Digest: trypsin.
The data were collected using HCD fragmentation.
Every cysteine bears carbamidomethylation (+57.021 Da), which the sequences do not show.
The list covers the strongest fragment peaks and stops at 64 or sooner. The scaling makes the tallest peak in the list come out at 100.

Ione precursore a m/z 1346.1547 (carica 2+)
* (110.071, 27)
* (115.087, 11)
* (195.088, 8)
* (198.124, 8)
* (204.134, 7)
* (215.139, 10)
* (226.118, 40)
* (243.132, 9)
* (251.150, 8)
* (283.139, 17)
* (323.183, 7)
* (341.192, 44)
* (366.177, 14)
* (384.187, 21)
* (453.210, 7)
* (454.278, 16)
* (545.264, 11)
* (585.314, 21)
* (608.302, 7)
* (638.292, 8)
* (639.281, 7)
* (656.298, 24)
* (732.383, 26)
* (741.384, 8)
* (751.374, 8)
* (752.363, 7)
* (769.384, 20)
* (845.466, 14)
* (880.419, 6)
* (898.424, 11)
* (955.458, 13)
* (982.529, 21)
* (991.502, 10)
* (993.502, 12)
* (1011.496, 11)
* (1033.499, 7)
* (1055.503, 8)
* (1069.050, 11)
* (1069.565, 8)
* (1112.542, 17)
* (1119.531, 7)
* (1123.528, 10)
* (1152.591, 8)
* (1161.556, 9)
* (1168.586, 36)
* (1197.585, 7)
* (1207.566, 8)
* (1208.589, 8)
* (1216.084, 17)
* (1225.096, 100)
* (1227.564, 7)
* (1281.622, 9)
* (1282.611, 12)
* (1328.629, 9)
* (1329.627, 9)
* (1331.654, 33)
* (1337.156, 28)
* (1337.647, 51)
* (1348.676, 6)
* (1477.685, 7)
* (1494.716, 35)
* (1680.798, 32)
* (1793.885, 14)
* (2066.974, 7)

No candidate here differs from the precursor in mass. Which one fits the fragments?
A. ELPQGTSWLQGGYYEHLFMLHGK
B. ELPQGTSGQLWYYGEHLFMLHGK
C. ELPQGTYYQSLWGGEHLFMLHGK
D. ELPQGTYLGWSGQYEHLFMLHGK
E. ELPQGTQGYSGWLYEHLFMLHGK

Option B, ELPQGTSGQLWYYGEHLFMLHGK.

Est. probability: 99%
Annotated peaks: 110.071 is Imm-H; 195.088 is internal HG; 198.124 is internal PQ-CO; 204.134 is y2; 215.139 is a2; 226.118 is internal PQ; 243.132 is b2; 251.150 is internal HL; 283.139 is internal PQG; 323.183 is y3-H2O; 341.192 is y3; 384.187 is internal PQGT; 454.278 is y4; 585.314 is y5; 608.302 is b6-H2O; 732.383 is y6; 752.363 is b8-H2O; 845.466 is y7; 880.419 is b9-H2O; 898.424 is b9; 982.529 is y8; 993.502 is b10-H2O; 1011.496 is b10; 1033.499 is y17²⁺; 1112.542 is y19²⁺; 1119.531 is b19²⁺; 1168.586 is y10; 1197.585 is b11; 1216.084 is y21-H2O²⁺; 1225.096 is y21²⁺; 1281.622 is y22²⁺; 1331.654 is y11; 1337.156 is p-H2O²⁺; 1337.647 is p-NH3²⁺; 1477.685 is y12-NH3; 1494.716 is y12; 1680.798 is y13; 1793.885 is y14